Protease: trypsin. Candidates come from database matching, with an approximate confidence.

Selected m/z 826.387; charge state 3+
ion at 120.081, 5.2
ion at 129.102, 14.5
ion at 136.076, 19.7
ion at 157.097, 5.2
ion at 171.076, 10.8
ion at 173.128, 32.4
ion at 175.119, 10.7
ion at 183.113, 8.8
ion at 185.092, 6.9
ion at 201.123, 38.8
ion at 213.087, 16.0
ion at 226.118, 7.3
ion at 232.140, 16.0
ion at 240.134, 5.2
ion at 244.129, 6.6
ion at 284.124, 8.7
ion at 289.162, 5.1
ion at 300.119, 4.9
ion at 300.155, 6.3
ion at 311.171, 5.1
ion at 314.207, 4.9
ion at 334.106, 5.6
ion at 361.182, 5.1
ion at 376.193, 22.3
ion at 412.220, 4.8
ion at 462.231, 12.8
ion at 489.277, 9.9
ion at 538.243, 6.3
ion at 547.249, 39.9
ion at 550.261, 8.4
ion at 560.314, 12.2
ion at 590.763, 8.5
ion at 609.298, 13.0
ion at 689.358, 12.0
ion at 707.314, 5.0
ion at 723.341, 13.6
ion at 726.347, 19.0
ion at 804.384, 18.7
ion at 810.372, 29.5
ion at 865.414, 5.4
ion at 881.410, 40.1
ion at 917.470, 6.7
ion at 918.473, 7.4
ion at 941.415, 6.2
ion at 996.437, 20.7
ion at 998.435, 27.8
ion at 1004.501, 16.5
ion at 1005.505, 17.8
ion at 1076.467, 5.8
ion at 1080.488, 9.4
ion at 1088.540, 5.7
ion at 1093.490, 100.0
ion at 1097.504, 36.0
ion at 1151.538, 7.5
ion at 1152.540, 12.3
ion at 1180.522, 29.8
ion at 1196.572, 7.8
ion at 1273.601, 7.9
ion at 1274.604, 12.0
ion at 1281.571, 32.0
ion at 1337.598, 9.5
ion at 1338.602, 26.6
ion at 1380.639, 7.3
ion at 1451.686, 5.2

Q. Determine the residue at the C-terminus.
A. R = arginine.

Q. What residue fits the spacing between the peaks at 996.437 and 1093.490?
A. A residue mass of 97.053, that of proline (P), matches the observed gap of 97.053.

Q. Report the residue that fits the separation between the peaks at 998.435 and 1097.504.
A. Spacing 99.069 -> valine (V), residue mass 99.068.

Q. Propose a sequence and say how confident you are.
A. DKWNYYAGVVTSPDASNFTEGR
Estimated probability: 99%

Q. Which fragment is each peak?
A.
y1	175.12
y2	232.14
y3	361.18
y4	462.23
y5	609.30
y6	723.34
y7	810.37
y8	881.41
y9	996.44
y10	1093.49
y10++	547.25
y11	1180.52
y11++	590.76
y12	1281.57
y13	1380.64
y16++	804.38
b2	244.13
b5	707.31
b7	941.42
b8	998.44
b9	1097.50
b10	1196.57
y10-NH3	1076.47
y10-H2O++	538.24
b2-H2O	226.12
int GV-CO	129.10
int GV	157.10
int SP	185.09
int PD	213.09
int PDA	284.12
int SPD	300.12
immonium F	120.08
immonium Y	136.08
Looks chimeric with: SILGEM[Oxidation]SLDEALSNR [z=2] - b2 201.12, y2 289.16, b3 314.21, y3 376.19, y4 489.28, y5 560.31, y6 689.36, y8 917.47, y9 1004.50, y10 1151.54, y12 1337.60